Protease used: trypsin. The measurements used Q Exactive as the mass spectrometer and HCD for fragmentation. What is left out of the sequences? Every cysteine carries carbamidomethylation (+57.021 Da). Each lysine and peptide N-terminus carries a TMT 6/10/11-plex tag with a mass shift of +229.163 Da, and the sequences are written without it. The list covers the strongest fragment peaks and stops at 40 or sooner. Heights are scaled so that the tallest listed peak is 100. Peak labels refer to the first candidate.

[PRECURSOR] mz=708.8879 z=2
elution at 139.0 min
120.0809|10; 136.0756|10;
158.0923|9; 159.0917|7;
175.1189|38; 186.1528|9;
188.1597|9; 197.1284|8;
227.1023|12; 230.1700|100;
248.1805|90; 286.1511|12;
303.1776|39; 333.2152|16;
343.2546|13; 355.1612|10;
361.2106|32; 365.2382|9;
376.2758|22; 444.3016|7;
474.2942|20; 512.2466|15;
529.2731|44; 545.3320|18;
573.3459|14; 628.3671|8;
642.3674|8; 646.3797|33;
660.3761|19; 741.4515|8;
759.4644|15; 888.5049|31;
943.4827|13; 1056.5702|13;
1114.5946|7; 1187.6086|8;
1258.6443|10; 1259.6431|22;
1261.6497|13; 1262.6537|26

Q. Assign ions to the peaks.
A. y1 175.1189, y2 303.1776, y4 529.2731, y8 943.4827, y9 1056.5702, b1 361.2106, b2 474.2942, b3 545.3320, b4 646.3797, b5 759.4644, b6 888.5049, b8 1114.5946, y1-NH3 158.0923, y2-NH3 286.1511, y4-NH3 512.2466, b4-H2O 628.3671, b5-H2O 741.4515, a1 333.2152, internal EP 227.1023, internal PEQ 355.1612, whole tag 230.1700

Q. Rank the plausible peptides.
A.
1) MLATLEPEQR (0.99)

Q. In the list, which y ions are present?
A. y1, y2, y4, y8 and y9.

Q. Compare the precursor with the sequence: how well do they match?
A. The theoretical value, m/z 708.8895, yields a relative error of -2.3 ppm.

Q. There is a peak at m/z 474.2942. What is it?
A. m/z 474.2942 corresponds to b2, i.e. the first 2 residues (ML), charge 1+.